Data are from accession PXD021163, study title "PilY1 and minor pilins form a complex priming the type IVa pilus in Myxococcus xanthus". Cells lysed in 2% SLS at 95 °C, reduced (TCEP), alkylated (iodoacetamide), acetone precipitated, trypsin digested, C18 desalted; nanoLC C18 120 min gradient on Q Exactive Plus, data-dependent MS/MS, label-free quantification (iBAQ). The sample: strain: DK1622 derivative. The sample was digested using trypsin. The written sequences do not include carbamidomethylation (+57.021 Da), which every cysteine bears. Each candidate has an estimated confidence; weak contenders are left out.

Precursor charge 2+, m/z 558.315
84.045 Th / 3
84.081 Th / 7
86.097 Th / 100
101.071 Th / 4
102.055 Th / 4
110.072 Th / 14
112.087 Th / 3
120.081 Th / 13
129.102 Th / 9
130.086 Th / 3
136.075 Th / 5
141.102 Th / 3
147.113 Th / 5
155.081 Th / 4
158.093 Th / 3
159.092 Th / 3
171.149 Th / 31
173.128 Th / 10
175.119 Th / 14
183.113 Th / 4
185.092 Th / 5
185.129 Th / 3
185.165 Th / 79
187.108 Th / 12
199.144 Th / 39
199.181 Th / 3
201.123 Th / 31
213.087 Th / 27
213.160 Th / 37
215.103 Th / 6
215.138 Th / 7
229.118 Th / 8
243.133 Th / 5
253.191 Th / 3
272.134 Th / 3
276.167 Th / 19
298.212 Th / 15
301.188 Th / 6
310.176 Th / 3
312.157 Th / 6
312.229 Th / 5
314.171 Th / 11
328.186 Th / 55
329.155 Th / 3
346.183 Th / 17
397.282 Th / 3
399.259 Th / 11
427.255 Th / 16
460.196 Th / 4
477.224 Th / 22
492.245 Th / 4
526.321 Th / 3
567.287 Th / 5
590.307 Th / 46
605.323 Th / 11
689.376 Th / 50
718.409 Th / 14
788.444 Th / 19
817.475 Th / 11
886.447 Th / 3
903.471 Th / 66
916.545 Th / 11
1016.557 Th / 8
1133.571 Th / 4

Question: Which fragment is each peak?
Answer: 175.119 = y1 +R, 346.183 = y3 +GN, 477.224 = y4 +M, 590.307 = y5 +L, 689.376 = y6 +V, 788.444 = y7 +V, 903.471 = y8 +D, 1016.557 = y9 +L, 213.160 = b2 +VL, 328.186 = b3 +D, 427.255 = b4 +V, 526.321 = b5 +V, 158.093 = y1-NH3, 272.134 = y2-NH3, 329.155 = y3-NH3, 460.196 = y4-NH3, 886.447 = y8-NH3, 310.176 = b3-H2O, 185.165 = a2, 399.259 = a4, 171.149 = int. VV-CO, 187.108 = int. DV-CO, 199.144 = int. VV, 201.123 = int. LD-CO, 215.103 = int. DV, 229.118 = int. LD, 312.229 = int. VVL, 314.171 = int. DVV, 86.097 = imm(L/I), 112.087 = imm(R-NH3)

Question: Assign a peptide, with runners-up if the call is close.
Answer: VLDVVLMGNR [secure]

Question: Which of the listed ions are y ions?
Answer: y1, y3, y4, y5, y6, y7, y8 and y9.

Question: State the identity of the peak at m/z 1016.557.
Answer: The peak at m/z 1016.557 is assigned to y9, which represents the last 9 residues (LDVVLMGNR), charge 1+.

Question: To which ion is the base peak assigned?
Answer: The signal at m/z 86.097 corresponds to imm(L/I), namely the immonium ion of leucine or isoleucine.